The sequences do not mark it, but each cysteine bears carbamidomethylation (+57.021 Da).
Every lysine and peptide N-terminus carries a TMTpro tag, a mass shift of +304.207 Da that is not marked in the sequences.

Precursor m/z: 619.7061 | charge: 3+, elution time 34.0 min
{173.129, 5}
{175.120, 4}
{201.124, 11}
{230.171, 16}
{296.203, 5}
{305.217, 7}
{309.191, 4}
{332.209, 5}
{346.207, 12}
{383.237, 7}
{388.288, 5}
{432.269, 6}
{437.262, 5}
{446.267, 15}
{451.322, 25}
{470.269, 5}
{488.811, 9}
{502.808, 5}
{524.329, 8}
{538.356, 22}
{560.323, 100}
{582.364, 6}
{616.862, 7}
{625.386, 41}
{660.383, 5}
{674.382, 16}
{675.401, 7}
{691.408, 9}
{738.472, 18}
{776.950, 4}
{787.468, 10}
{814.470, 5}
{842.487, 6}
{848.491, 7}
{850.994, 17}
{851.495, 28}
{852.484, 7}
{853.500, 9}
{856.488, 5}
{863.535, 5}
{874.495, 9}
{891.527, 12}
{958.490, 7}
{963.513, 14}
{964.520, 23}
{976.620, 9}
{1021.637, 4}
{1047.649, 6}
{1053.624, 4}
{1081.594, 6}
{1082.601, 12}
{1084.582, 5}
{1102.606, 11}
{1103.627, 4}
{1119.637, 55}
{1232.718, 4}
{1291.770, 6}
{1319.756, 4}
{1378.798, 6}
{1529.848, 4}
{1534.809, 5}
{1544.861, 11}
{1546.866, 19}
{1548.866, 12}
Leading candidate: RTEISIDISSK
Match probability: 99%
Molecular formula: C68[13C]14H143N17[15N]4O26 | Intensity explained: 57% | From protein: Septin-9 (Septin9, Q80UG5) | Species: Mus musculus | Precursor neutral mass: 1856.096 Da
Fragment assignments: 173.129 is internal IS-CO | 201.124 is internal IS | 305.217 is intact tag | 346.207 is b3²⁺ | 437.262 is b5-H2O²⁺ | 446.267 is b5²⁺ | 451.322 is y1 | 502.808 is b6²⁺ | 538.356 is y2 | 560.323 is b7²⁺ | 616.862 is b8²⁺ | 625.386 is y3 | 660.383 is b9²⁺ | 674.382 is b3-NH3 | 691.408 is b3 | 738.472 is y4 | 787.468 is b4-NH3 | 853.500 is y5 | 863.535 is a5 | 874.495 is b5-NH3 | 891.527 is b5 | 1053.624 is y7 | 1102.606 is b7-NH3 | 1119.637 is b7 | 1232.718 is b8 | 1319.756 is b9

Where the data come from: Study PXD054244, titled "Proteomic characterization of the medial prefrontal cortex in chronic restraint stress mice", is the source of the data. This sample is of Mus musculus origin. For digestion, trypsin was used. Instrument of acquisition: Orbitrap Fusion Lumos.